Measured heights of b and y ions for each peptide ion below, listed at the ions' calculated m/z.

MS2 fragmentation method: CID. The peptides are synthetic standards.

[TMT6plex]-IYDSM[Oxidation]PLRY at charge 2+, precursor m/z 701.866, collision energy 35
343.254 7 b1
506.318 3 b2
548.319 4 y4
611.329 12 b8(2+)
621.345 100 b3
708.377 2 b4
782.387 58 y6
855.412 9 b5
897.413 2 y7
1060.477 7 y8
1065.549 1 b7

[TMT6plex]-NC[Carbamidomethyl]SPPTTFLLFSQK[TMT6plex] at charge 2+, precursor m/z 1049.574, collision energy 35
344.213 13 b1
376.276 13 y1
504.244 34 b2
556.339 3 y7(2+)
591.276 79 b3
657.387 4 y9(2+)
688.329 2 b4
738.435 45 y4
785.381 1 b5
851.519 29 y5
886.429 10 b6
964.603 20 y6
987.477 13 b7
1111.671 14 y7
1134.545 15 b8
1212.719 11 y8
1247.629 21 b9
1313.767 3 y9
1360.713 25 b10
1410.819 16 y10
1507.872 100 y11
1594.904 19 y12
1722.872 4 b13
1754.935 6 y13

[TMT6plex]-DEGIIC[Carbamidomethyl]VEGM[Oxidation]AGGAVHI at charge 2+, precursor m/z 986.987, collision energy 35
345.197 10 b1
368.229 3 y3
474.240 7 b2
496.288 3 y5
528.761 2 y11(2+)
531.261 6 b3
553.309 6 y6
624.346 4 y7
644.345 22 b4
721.860 2 y14(2+)
750.371 2 y15(2+)
757.429 32 b5
771.382 9 y8
814.892 4 y16(2+)
828.403 18 y9
917.460 14 b6
921.440 100 b16(2+)
957.446 14 y10
1016.528 19 b7
1056.514 5 y11
1145.571 33 b8
1202.592 7 b9
1216.545 11 y12
1329.629 7 y13
1349.628 8 b10
1420.665 6 b11
1442.713 1 y14
1477.686 3 b12
1499.734 4 y15
1534.708 2 b13
1605.745 10 b14
1628.777 5 y16
1704.813 34 b15

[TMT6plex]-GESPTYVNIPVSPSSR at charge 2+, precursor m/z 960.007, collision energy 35
287.192 2 b1
416.234 19 b2
446.236 8 y4
503.266 17 b3
533.268 7 y5
600.319 2 b4
609.828 1 y11(2+)
632.336 4 y6
701.367 16 b5
729.389 100 y7
752.394 1 y14(2+)
816.915 3 y15(2+)
842.473 16 y8
864.430 29 b6
963.498 5 b7
1055.584 19 y10
1077.541 49 b8
1190.625 64 b9
1218.648 10 y11
1287.678 2 b10
1319.695 2 y12
1386.747 7 b11
1416.748 29 y13
1473.779 6 b12
1503.780 21 y14
1632.823 2 y15
1744.896 3 b15

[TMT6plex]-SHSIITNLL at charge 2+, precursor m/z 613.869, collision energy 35
327.692 1 b4(2+)
384.234 2 b5(2+)
434.758 3 b6(2+)
460.277 3 y4
491.780 30 b7(2+)
541.293 1 b3
548.322 100 b8(2+)
573.361 2 y5
654.377 6 b4
767.461 12 b5
868.509 4 b6
982.552 1 b7

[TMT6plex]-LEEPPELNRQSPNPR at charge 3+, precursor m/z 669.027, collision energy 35
272.172 2 y2
343.254 4 b1
472.297 11 b2
483.267 5 y4
484.755 2 y8(2+)
541.297 33 y9(2+)
570.299 5 y5
601.339 46 b3
605.818 2 y10(2+)
654.344 8 y11(2+)
698.358 7 y6
702.871 100 y12(2+)
718.391 2 b10(2+)
761.907 7 b11(2+)
767.392 10 y13(2+)
810.433 1 b12(2+)
831.913 8 y14(2+)
867.455 25 b13(2+)
915.981 7 b14(2+)
924.488 32 b6
1037.572 2 b7

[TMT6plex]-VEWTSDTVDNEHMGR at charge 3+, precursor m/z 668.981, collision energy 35
232.140 12 y2
250.624 10 y4(2+)
315.145 5 y5(2+)
329.239 5 b1
363.181 37 y3
372.166 22 y6(2+)
429.680 26 y7(2+)
458.281 22 b2
479.214 13 y8(2+)
500.240 51 y4
529.738 34 y9(2+)
587.251 15 y10(2+)
629.282 25 y5
630.767 21 y11(2+)
644.361 32 b3
681.291 3 y12(2+)
743.325 37 y6
745.408 46 b4
774.331 15 y13(2+)
821.881 47 b12(2+)
832.440 24 b5
838.852 10 y14(2+)
858.352 100 y7
887.401 22 b13(2+)
915.912 22 b14(2+)
947.467 53 b6
957.421 22 y8
1048.515 24 b7
1058.468 7 y9
1147.583 9 b8
1173.495 4 y10
1260.527 4 y11
1262.610 16 b9
1376.653 2 b10
1505.696 9 b11

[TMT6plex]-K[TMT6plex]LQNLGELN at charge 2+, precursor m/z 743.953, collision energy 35
471.810 16 b4(2+)
528.352 15 b5(2+)
556.863 11 b6(2+)
587.428 7 b1
621.385 98 b7(2+)
659.336 1 y6
677.927 100 b8(2+)
700.512 4 b2
828.571 6 b3
900.479 1 y8
942.614 6 b4
1055.698 3 b5
1112.719 2 b6
1241.762 4 b7

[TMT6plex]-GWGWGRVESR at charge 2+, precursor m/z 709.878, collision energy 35
262.151 60 y2
287.192 4 b1
391.194 2 y3
445.236 4 y7(2+)
465.251 5 b6(2+)
473.271 6 b2
473.746 3 y8(2+)
490.262 7 y4
514.785 2 b7(2+)
530.292 6 b3
566.786 5 y9(2+)
579.306 15 b8(2+)
622.822 23 b9(2+)
646.363 3 y5
703.385 2 y6
716.372 3 b4
773.393 2 b5
889.464 3 y7
929.494 9 b6
946.485 5 y8
1028.563 3 b7
1132.565 1 y9
1157.605 100 b8
1244.637 13 b9

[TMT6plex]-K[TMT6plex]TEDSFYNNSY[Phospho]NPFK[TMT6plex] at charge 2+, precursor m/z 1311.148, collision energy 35
376.276 4 y1
523.344 2 y2
587.428 9 b1
620.397 25 y3
688.476 2 b2
734.440 9 y4
779.401 2 b9(2+)
817.518 12 b3
932.545 100 b4
944.432 1 b11(2+)
967.414 1 y13(2+)
977.469 3 y5
1001.453 4 b12(2+)
1019.577 7 b5
1049.980 2 b13(2+)
1064.502 8 y6
1123.514 2 b14(2+)
1166.646 8 b6
1178.544 7 y7
1292.587 13 y8
1329.709 8 b7
1443.752 9 b8
1455.651 4 y9
1557.795 9 b9
1602.719 4 y10
1644.827 2 b10
1689.751 50 y11
1804.778 5 y12
1887.857 2 b11